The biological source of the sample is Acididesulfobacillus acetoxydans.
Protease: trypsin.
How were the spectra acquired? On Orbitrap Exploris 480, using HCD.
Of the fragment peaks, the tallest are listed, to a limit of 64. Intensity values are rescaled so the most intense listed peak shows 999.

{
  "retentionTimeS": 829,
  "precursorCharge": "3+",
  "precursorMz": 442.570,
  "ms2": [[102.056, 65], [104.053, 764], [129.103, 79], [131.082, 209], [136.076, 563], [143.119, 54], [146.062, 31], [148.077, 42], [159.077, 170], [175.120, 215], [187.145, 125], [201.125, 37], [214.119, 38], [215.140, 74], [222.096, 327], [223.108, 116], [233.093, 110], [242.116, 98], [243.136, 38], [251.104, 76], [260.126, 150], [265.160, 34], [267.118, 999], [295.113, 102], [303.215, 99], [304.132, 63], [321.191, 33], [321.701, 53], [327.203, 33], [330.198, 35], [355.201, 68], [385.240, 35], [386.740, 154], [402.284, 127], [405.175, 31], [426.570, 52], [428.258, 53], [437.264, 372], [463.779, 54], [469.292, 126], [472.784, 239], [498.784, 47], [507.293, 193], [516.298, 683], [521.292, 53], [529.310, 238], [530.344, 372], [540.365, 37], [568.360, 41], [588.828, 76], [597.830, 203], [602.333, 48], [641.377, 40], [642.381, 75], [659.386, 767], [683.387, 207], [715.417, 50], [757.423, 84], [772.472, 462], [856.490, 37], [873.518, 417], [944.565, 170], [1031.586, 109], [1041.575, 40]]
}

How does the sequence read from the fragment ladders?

The 3+ precursor at m/z 442.570 corresponds to a neutral mass of 1324.688 Da.

With water plus a proton (19.018) as the starting point, the y ladder from the C-terminus reads:
y1 175.120: +156.102 = R
y2 303.215: +128.095 = K
y3 402.284: +99.069 = V
y4 530.344: +128.060 = Q
y5 659.386: +129.042 = E
y6 772.472: +113.086 = L/I
y7 873.518: +101.046 = T
y8 944.565: +71.047 = A
y9 1031.586: +87.021 = S
What is left from the last y ion to MH+: 294.11 = possibly F + M(+15.99), or M + Y

Reading, N- to C-terminus: <gap 294.11>SATLEQVKR (unresolved stretches are given as masses). Leu and Ile weigh the same, so both are written L.

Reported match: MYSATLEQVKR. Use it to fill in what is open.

294.11: MY, 294.104 by calculation
Its calculated mass is 1324.681 Da, and the precursor gives 1324.688.

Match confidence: 0.99
Ion assignments: 102.056 [E immonium], 104.053 [M immonium], 131.082 [SA-CO internal], 136.076 [Y immonium], 159.077 [SA internal], 175.120 [y1], 187.145 [TL-CO internal], 215.140 [TL internal], 223.108 [YS-CO internal], 233.093 [YS-H2O internal], 242.116 [SAT-H2O internal], 243.136 [LE internal], 251.104 [YS internal], 260.126 [SAT internal], 267.118 [a2], 295.113 [b2], 303.215 [y2], 321.191 [y5-H2O^2+], 330.198 [y5^2+], 386.740 [y6^2+], 402.284 [y3], 428.258 [y7-H2O^2+], 437.264 [y7^2+], 463.779 [y8-H2O^2+], 472.784 [y8^2+], 507.293 [y9-H2O^2+], 516.298 [y9^2+], 530.344 [y4], 588.828 [y10-H2O^2+], 597.830 [y10^2+], 641.377 [y5-H2O], 659.386 [y5], 772.472 [y6], 856.490 [y7-NH3], 873.518 [y7], 944.565 [y8], 1031.586 [y9]